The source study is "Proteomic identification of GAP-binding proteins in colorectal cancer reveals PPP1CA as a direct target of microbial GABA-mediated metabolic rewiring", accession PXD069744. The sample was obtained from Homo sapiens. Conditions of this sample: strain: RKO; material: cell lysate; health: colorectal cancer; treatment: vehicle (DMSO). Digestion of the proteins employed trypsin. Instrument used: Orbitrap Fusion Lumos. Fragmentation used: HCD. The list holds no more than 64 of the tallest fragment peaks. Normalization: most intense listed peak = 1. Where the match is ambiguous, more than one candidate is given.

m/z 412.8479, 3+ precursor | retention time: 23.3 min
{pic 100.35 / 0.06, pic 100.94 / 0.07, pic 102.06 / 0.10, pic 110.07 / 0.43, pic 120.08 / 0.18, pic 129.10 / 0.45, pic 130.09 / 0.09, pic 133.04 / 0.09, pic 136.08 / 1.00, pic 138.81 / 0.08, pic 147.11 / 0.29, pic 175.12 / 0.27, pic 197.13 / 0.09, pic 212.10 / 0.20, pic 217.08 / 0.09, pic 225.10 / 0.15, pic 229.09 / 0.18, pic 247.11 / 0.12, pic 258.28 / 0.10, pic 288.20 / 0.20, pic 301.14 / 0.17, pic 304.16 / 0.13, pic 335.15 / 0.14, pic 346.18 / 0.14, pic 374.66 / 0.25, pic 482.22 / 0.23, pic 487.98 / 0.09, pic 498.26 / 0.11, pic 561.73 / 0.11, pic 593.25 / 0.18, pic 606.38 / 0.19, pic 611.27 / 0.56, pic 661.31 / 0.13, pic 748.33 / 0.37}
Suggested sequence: PNNYHEFC(cam)R (confidence 0.99)
Modified residues: carbamidomethylation on C8; Intensity explained: 61%; Backbone bonds with an ion: 6 of 8; Protein match: Exportin-7 (XPO7, Q9UIA9); Residues: 324-332; Organism: Homo sapiens; Observed mass: 1235.522 Da; Peptide ends: one end was not made by the enzyme; Order taken from the database: P1-N2, N3-Y4
Assignments: 102.06 [imm(E)] | 110.07 [imm(H)] | 120.08 [imm(F)] | 133.04 [imm(C(cam))] | 136.08 [imm(Y)] | 175.12 [y1] | 212.10 [b2] | 229.09 [internal NN] | 335.15 [y2] | 374.66 [y5^2] | 482.22 [y3] | 561.73 [y8-NH3^2] | 593.25 [y4-H2O] | 611.27 [y4] | 748.33 [y5]